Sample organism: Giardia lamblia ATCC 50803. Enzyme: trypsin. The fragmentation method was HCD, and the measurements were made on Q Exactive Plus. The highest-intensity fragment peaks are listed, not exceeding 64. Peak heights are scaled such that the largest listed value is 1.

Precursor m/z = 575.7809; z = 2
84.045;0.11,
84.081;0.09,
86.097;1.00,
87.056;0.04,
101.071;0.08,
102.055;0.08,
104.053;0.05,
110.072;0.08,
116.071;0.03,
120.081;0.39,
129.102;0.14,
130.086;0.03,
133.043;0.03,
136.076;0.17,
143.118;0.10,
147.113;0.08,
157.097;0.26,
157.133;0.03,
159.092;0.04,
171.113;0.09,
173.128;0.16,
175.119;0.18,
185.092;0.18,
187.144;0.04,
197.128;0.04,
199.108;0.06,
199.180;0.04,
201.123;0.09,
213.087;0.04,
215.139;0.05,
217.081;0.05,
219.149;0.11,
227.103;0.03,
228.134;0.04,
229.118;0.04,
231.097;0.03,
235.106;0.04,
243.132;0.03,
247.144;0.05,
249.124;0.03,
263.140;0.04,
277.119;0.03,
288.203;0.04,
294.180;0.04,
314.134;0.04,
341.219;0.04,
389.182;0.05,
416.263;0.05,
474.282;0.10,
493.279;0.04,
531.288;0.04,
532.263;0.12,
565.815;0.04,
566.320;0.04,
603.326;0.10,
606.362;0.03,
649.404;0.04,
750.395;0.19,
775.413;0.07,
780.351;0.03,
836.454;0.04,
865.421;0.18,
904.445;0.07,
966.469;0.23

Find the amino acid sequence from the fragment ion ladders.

A neutral mass of 1149.547 Da follows from the precursor at m/z 575.7809 with charge 2+.

y series, read from the C-terminus, beginning at water plus a proton (19.018):
y1 175.119: +156.101 = R
y2 288.203: +113.084 = L/I
y3 474.282: +186.079 = W
y4 603.326: +129.044 = E
y5 750.395: +147.069 = F
y6 865.421: +115.026 = D
y7 966.469: +101.048 = T
Spacing between the final y ion and MH+: 184.09 = a gap consistent with P + S

Partial sequence: [184.09 Da]TDFEWLR. Read L as L or I.

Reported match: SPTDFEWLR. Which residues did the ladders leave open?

SP accounts for the 184.09 gap (calc. 184.085).
Whole peptide: calculated 1149.545 Da, measured 1149.547.

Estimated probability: 0.99
Fragment ions: [(175.119, "y1"), (288.203, "y2"), (474.282, "y3"), (603.326, "y4"), (750.395, "y5"), (865.421, "y6"), (966.469, "y7"), (532.263, "y8 2+"), (185.092, "b2"), (157.097, "a2"), (171.113, "internal-PT-CO"), (199.108, "internal-PT"), (217.081, "internal-TD"), (249.124, "internal-FE-CO"), (277.119, "internal-FE"), (314.134, "internal-PTD"), (84.045, "imm E-H2O"), (86.097, "imm L/I"), (102.055, "imm E"), (120.081, "imm F"), (159.092, "imm W")]